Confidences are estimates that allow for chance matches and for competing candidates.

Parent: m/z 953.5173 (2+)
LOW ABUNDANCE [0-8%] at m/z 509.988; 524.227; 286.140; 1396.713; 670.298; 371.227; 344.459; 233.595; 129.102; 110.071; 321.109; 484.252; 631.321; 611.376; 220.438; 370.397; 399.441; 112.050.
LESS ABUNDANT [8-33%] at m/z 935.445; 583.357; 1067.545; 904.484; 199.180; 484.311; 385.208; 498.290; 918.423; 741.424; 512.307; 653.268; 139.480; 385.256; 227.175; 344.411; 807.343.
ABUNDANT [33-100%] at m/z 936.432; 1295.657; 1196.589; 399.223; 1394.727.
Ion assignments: 199.180 a(2); 227.175 b(2); 286.140 LDG internal; 371.227 a(4); 385.208 DGIV internal; 385.256 y(3); 399.223 b(4); 484.311 a(5); 512.307 b(5); 583.357 y(5); 611.376 b(6); 741.424 y(7); 904.484 y(8); 1067.545 y(9); 1196.589 y(10); 1295.657 y(11); 1394.727 y(12)
Peptide call: LLDGIVVEYYGTPTPLR
Probability: 99%
Modifications: none
Elemental formula: C89H140N20O26
Monoisotopic mass: 1905.0248 Da
Precursor error: -2.5 ppm
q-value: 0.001
Protein match: Ribosome-recycling factor (frr, P0A807)
Observed mass: 1905.020 Da
Order taken from the database: D3-G4, G11-T12, P13-T14, P15-R17

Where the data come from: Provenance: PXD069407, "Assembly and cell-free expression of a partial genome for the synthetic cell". Recorded for this sample: material: cell-free expression reaction (PURE system); time: 16 h at 37 °C; extract: tryptic digest. The proteins were cleaved with trypsin. Spectra were acquired on Q Exactive.